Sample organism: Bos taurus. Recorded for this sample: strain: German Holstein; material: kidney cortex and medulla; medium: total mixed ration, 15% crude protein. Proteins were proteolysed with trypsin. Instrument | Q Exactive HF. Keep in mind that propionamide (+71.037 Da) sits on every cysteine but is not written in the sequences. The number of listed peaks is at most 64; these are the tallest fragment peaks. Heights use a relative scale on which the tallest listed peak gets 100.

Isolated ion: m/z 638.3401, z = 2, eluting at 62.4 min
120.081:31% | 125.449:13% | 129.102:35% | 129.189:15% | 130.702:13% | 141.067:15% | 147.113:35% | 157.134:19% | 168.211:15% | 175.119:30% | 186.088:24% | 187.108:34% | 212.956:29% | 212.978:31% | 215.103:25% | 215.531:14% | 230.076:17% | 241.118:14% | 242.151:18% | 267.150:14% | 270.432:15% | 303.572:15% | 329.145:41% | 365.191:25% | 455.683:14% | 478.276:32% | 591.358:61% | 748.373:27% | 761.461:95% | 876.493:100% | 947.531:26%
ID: VDNADGLLIW(kyn)R
ID confidence: 0.90
PTMs: oxidation to kynurenine on W10
Chemical formula: C56H90N16O18
Calculated mass: 1274.6619 Da
Cleavages seen: 8 of 10
Taxon: Bos taurus
Precursor neutral mass: 1274.666 Da
Order not shown by the fragments: V1-D2, G6-L7
Peak annotations:
y1 175.119
y2 365.191
y3 478.276
y4 591.358
y6 761.461
y7 876.493
y8 947.531
b2 215.103
b3 329.145
a2 187.108
int. NA 186.088
int. DN 230.076